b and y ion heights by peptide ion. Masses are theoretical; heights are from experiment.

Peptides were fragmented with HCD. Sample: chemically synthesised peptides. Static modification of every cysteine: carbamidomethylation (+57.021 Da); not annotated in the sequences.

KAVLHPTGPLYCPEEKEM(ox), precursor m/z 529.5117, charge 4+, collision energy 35
507.81 = 100% b10(2+)
778.33 = 73% y6
389.67 = 49% y6(2+)
451.27 = 36% b9(2+)
166.05 = 26% y1
549.35 = 25% b5
402.74 = 24% b8(2+)
552.23 = 22% y4
589.34 = 20% b11(2+)
1014.61 = 20% b10
423.19 = 15% y3
681.28 = 13% y5
804.47 = 9% b8
469.68 = 7% y7(2+)
295.10 = 4% y2
412.29 = 4% b4
200.14 = 2% b2
299.21 = 2% b3
747.45 = 2% b7
938.36 = 2% y7
1177.67 = 2% b11

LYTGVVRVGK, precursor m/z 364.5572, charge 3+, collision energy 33
714.46 = 100% y7
558.37 = 76% y5
657.44 = 30% y6
815.51 = 30% y8
459.30 = 17% y4
147.11 = 16% y1
357.73 = 11% y7(2+)
408.26 = 10% y8(2+)
329.22 = 9% y6(2+)
204.13 = 7% y2
303.20 = 7% y3
277.15 = 4% b2
395.23 = 4% b7(2+)
279.69 = 3% y5(2+)
489.79 = 1% y9(2+)

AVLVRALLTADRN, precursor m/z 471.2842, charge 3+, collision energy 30
621.37 = 100% y11(2+)
564.83 = 22% y10(2+)
576.27 = 16% y5
171.11 = 14% b2
475.23 = 9% y4
723.49 = 7% b7
289.16 = 5% y2
670.90 = 5% y12(2+)
689.36 = 5% y6
404.19 = 4% y3
610.40 = 4% b6
288.64 = 3% y5(2+)
836.57 = 3% b8
515.29 = 2% y9(2+)
562.35 = 2% b11(2+)
873.48 = 1% y8

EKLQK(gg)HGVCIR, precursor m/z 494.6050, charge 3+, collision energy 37
604.32 = 100% y5
741.38 = 48% y6
547.30 = 29% y4
371.19 = 25% y6(2+)
448.23 = 25% y3
612.84 = 19% y9(2+)
492.26 = 16% y7(2+)
175.12 = 14% y1
983.52 = 9% y7
556.29 = 6% y8(2+)
288.20 = 5% y2
258.14 = 3% b2
676.88 = 3% y10(2+)
1111.58 = 1% y8

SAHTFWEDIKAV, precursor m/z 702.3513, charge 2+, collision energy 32
974.40 = 100% b8
296.14 = 57% b3
317.22 = 54% y3
1087.48 = 49% b9
397.18 = 42% b4
544.25 = 32% b5
430.30 = 22% y4
643.81 = 22% b11(2+)
730.33 = 20% b6
859.37 = 17% b7
189.12 = 14% y2
623.32 = 14% y10(2+)
1108.57 = 13% y9
1007.52 = 9% y8
118.09 = 7% y1
487.70 = 7% b8(2+)
860.45 = 7% y7
545.33 = 6% y5
674.37 = 4% y6
159.08 = 3% b2
608.29 = 3% b10(2+)
430.19 = 2% b7(2+)

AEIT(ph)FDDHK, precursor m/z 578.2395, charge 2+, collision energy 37
201.09 = 100% b2
284.17 = 77% y2
661.29 = 36% y5
147.11 = 28% y1
514.23 = 27% y4
399.20 = 24% y3
478.20 = 5% y7(2+)

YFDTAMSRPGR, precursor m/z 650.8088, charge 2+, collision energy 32
438.23 = 100% y8(2+)
329.19 = 25% y3
569.28 = 16% y10(2+)
495.74 = 12% y9(2+)
972.42 = 11% b8
990.48 = 11% y9
311.14 = 10% b2
426.17 = 10% b3
175.12 = 7% y1
703.37 = 7% y6
387.71 = 5% y7(2+)
774.40 = 5% y7
875.45 = 5% y8
572.33 = 4% y5
352.19 = 3% y6(2+)
527.21 = 3% b4
598.25 = 3% b5
1126.50 = 3% b10
485.29 = 2% y4
1137.55 = 2% y10

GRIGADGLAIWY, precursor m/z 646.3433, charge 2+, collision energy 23
924.53 = 100% b10
368.16 = 53% y2
555.81 = 27% b11(2+)
811.44 = 24% b9
462.77 = 13% b10(2+)
406.22 = 7% b9(2+)
1110.61 = 7% b11
182.08 = 6% y1
740.40 = 5% b8
481.24 = 4% y3
570.30 = 2% b6
552.28 = 1% y4

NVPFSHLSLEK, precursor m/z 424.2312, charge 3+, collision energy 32
529.29 = 100% y9(2+)
813.45 = 93% y7
476.27 = 65% y4
480.76 = 63% y8(2+)
147.11 = 57% y1
960.51 = 48% y8
589.36 = 47% y5
214.12 = 42% b2
407.23 = 41% y7(2+)
363.71 = 32% y6(2+)
726.41 = 31% y6
276.16 = 21% y2
389.24 = 11% y3
311.17 = 10% b3
295.18 = 1% y5(2+)

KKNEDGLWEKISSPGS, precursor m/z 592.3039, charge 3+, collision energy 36
260.12 = 100% y3
129.10 = 58% b2(2+)
106.05 = 42% y1
758.39 = 25% b13(2+)
785.42 = 24% b7
615.31 = 16% b5
347.16 = 12% y4
672.33 = 10% b6
675.37 = 10% y7
257.20 = 9% b2
614.82 = 9% b10(2+)
671.36 = 9% b11(2+)
804.41 = 9% y8
1100.54 = 9% b9
486.25 = 7% b8(2+)
971.49 = 7% b8
371.24 = 6% b3
500.28 = 6% b4
550.77 = 6% b9(2+)
714.88 = 6% b12(2+)
990.49 = 5% y9
393.21 = 4% b7(2+)
835.43 = 4% b15(2+)
163.07 = 3% y2
308.16 = 3% b5(2+)
495.75 = 1% y9(2+)
547.27 = 1% y6

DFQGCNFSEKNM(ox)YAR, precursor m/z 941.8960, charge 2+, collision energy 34
263.10 = 100% b2
175.12 = 90% y1
391.16 = 62% b3
448.18 = 57% b4
1014.47 = 57% y8
246.16 = 56% y2
670.30 = 56% y5
409.22 = 55% y3
746.82 = 39% y12(2+)
798.39 = 37% y6
556.25 = 24% y4
1161.54 = 24% y9
927.44 = 23% y7
718.31 = 17% y11(2+)
869.32 = 17% b7
1275.58 = 17% y10
810.85 = 15% y13(2+)
608.21 = 13% b5
884.38 = 11% y14(2+)
638.29 = 8% y10(2+)
722.26 = 8% b6
581.27 = 7% y9(2+)
1492.63 = 5% y12
507.74 = 4% y8(2+)

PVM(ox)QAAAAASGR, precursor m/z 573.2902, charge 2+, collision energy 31
603.32 = 100% y7
802.42 = 89% y9
674.36 = 85% y8
949.45 = 69% y10
344.16 = 63% b3
197.13 = 57% b2
532.28 = 51% y6
475.23 = 50% y10(2+)
461.25 = 34% y5
543.26 = 24% b5
390.21 = 21% y4
472.22 = 18% b4
319.17 = 11% y3
524.76 = 11% y11(2+)
614.30 = 11% b6
685.33 = 8% b7
1048.52 = 7% y11
175.12 = 6% y1
232.14 = 4% y2
756.37 = 3% b8

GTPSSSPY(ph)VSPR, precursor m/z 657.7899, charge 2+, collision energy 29
578.76 = 100% y10(2+)
798.35 = 36% y6
885.39 = 17% y7
972.42 = 14% y8
1059.45 = 11% y9
399.68 = 8% y6(2+)
1156.50 = 7% y10
359.20 = 3% y3
159.08 = 2% b2
272.17 = 2% y2
443.20 = 2% y7(2+)
343.16 = 1% b4
517.23 = 1% b6
530.23 = 1% y9(2+)
629.28 = 1% y11(2+)
701.30 = 1% y5

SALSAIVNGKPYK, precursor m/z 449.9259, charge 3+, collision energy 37
407.23 = 100% y3
159.08 = 68% b2
805.46 = 55% y7
706.39 = 51% y6
272.16 = 37% b3
147.11 = 35% y1
592.35 = 21% y5
310.18 = 13% y2
403.23 = 10% y7(2+)
918.54 = 10% y8
1076.61 = 6% y10
459.77 = 5% y8(2+)
989.58 = 5% y9